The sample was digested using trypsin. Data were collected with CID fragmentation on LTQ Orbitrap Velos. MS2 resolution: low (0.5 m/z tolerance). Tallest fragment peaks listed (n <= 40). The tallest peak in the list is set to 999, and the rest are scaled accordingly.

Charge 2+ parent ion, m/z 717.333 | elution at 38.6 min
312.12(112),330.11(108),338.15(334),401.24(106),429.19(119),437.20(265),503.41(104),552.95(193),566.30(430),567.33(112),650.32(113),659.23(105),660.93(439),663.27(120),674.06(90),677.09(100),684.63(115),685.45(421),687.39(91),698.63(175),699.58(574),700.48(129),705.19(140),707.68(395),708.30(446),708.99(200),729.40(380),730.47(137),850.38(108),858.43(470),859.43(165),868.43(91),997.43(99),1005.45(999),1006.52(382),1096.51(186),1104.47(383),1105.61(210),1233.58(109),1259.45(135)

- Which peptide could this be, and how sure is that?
  LSEVM[Oxidation]EYEVYR
Reliability: 99%

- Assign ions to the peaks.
  312.12 → b(3)-H2O
330.11 → b(3)
338.15 → y(2)
401.24 → a(4)
429.19 → b(4)
437.20 → y(3)
503.41 → y(7)²⁺
552.95 → y(8)²⁺
566.30 → y(4)
567.33 → y(4) iso1
660.93 → y(10)²⁺
687.39 → b(6)-H2O
705.19 → b(6)
708.30 → p-H2O²⁺
729.40 → y(5)
730.47 → y(5) iso1
850.38 → b(7)-H2O
858.43 → y(6)
859.43 → y(6) iso1
868.43 → b(7)
997.43 → b(8)
1005.45 → y(7)
1006.52 → y(7) iso1
1096.51 → b(9)
1104.47 → y(8)
1105.61 → y(8) iso1
1233.58 → y(9)
1259.45 → b(10)

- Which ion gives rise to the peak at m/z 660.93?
  The signal at m/z 660.93 corresponds to y(10)²⁺, namely the last 10 residues (SEVMEYEVYR), charge 2+.